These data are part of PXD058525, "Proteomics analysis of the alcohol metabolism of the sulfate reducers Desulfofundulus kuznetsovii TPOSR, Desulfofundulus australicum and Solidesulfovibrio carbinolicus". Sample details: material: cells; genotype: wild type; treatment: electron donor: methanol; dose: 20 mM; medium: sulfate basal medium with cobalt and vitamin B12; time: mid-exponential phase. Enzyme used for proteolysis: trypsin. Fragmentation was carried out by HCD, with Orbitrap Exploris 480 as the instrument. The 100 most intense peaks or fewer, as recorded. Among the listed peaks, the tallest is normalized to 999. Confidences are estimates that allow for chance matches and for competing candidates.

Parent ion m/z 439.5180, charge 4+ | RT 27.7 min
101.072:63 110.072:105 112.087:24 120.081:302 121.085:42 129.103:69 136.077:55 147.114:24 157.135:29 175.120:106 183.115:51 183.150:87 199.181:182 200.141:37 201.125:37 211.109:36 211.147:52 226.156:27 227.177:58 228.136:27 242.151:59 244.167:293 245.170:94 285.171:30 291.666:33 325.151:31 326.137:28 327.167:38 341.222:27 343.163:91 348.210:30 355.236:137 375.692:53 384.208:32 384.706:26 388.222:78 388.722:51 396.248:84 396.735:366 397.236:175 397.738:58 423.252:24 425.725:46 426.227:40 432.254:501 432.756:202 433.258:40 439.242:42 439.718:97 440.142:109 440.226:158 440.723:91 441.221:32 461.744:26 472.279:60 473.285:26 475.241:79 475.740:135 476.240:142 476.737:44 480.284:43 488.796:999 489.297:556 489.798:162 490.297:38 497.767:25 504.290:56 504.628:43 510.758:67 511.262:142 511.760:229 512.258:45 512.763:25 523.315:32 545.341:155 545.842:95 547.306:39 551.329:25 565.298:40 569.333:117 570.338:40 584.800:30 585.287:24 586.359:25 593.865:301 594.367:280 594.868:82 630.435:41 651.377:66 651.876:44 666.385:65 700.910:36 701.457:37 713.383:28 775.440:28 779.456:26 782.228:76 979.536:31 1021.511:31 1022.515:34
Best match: IIQVDPLLAPLHNRR
Confidence: 0.99
Lower-ranked matches: -
PTMs: none; Calculated mass: 1754.0315 Da; Error: +6.5 ppm; Matched intensity: 62%; Bond coverage: 11 of 14; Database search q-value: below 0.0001; From protein: diguanylate cyclase (C3Y92_13185, A0A4P6HVH0); Residues: 181-195
Marked peaks:
488.796  y8 2+
489.297  y8 2+ M+1
432.254  y7 2+
396.735  y6 2+
593.865  y10 2+
594.367  y10 2+ M+1
432.756  y7 2+ M+1
199.181  a2
397.236  y6 2+ M+1
489.798  y8 2+ M+2
545.341  y9 2+
355.236  b3
569.333  b5
175.120  y1
110.072  imm. H
545.842  y9 2+ M+1
343.163  int(QVD)
183.150  int(PL-CO)
396.248  y10 3+
594.868  y10 2+ M+2
388.222  y6-NH3 2+
651.377  y11 2+
666.385  b6
101.072  imm. Q
242.151  int(IQ)
227.177  b2
397.738  y6 2+ M+2
211.147  int(PL)
388.722  y6-NH3 2+ M+1
651.876  y11 2+ M+1
480.284  y8-NH3 2+
565.298  y4-NH3
433.258  y7 2+ M+2
570.338  b5 M+1
490.297  y8 2+ M+3
200.141  int(QV-CO)
700.910  y12 2+
291.666  y4 2+
348.210  y5 2+
775.440  y6-NH3
228.136  int(QV)
341.222  int(IQV)
112.087  imm. R-NH3